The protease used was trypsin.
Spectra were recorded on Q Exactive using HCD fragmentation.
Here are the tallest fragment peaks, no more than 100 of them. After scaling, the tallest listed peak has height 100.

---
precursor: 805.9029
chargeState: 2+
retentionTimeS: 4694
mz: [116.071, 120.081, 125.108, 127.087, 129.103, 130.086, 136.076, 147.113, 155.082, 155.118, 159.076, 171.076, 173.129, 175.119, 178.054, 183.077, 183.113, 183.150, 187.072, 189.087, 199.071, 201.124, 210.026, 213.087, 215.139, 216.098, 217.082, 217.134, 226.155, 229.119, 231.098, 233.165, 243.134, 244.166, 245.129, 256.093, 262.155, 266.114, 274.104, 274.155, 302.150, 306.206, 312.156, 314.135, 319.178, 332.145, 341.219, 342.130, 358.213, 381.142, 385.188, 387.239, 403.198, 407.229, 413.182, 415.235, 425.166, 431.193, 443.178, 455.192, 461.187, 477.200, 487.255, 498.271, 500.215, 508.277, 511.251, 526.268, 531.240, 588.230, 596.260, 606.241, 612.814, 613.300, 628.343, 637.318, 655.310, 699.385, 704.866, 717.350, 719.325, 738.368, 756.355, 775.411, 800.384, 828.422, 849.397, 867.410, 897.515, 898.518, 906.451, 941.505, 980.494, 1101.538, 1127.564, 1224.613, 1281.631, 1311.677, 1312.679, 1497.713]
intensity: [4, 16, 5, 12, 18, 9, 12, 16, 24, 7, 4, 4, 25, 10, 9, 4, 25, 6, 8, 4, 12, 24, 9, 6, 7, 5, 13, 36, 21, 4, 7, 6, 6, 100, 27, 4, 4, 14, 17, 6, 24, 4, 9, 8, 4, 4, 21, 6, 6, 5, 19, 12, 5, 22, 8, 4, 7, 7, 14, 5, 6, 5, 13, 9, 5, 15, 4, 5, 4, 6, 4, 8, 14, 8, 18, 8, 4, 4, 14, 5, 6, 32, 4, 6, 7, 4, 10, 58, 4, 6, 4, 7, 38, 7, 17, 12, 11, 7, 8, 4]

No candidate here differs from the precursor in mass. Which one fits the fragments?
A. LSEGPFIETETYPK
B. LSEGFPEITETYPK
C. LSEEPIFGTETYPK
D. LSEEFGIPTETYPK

Option: A; peptide: LSEGPFIETETYPK. b and y ions that find a matching peak: 14 for A, 12 for B, 9 for C and 9 for D.

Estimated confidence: secure
Assignments: y1 147.113 | y2 244.166 | y3 407.229 | y4 508.277 | y5 637.318 | y6 738.368 | y7 867.410 | y8 980.494 | y9 1127.564 | y10 1224.613 | y10++ 612.814 | y11 1281.631 | y13 1497.713 | b2 201.124 | y1-H2O 129.103 | y1-NH3 130.086 | y2-H2O 226.155 | y7-H2O 849.397 | b2-H2O 183.113 | b3-H2O 312.156 | b6-H2O 613.300 | a2 173.129 | GP-CO internal 127.087 | GP internal 155.082 | EG-CO internal 159.076 | EG internal 187.072 | SE-CO internal 189.087 | SE-H2O internal 199.071 | ET-H2O internal 213.087 | IE-CO internal 215.139 | SE internal 217.082 | PF-CO internal 217.134 | ET internal 231.098 | IE internal 243.134 | PF internal 245.129 | SEG-H2O internal 256.093 | SEG internal 274.104 | GPF internal 302.150 | TET-H2O internal 314.135 | TET internal 332.145 | PFI internal 358.213 | GPFI internal 415.235 | EGPF internal 431.193 | ETET internal 461.187 | PFIE internal 487.255 | PFIETE internal 717.350 | F immonium 120.081 | Y immonium 136.076